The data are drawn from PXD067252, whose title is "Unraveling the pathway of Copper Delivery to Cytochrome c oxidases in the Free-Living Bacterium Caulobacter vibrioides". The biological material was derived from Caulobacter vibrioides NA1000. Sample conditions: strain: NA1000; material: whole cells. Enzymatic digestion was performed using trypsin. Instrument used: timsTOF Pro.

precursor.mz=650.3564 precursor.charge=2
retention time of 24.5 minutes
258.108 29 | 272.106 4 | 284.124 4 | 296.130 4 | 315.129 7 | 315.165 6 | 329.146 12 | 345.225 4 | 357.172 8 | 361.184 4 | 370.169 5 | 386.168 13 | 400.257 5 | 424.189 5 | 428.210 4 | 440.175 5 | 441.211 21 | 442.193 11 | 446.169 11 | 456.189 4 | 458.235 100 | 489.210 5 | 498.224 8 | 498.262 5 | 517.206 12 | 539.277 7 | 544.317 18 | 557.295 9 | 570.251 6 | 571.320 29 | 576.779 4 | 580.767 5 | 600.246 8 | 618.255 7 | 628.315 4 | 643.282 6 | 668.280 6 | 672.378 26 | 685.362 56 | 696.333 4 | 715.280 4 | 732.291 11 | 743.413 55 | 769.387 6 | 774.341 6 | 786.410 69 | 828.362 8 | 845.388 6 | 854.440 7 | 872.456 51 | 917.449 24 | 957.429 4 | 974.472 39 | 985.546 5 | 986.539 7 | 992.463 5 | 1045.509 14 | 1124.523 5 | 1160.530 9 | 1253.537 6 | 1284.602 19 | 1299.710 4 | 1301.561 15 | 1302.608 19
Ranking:
  ISNLEAQAQVAR (prob. 99%)
Bond coverage: 6 of 11; Protein: non-specific protein-tyrosine kinase (CCNA_00163, A0A0H3C4L4); Residues: 355-366; Protein's organism: Caulobacter vibrioides; Neutral mass: 1298.698 Da
Identified fragments:
- b3, 315.165
- EAQ internal, 329.146
- y3, 345.225
- b5-H2O, 539.277
- y5, 544.317
- b5, 557.295
- y6, 672.378
- y7, 743.413
- y8-H2O, 854.440
- y8, 872.456
- y9, 985.546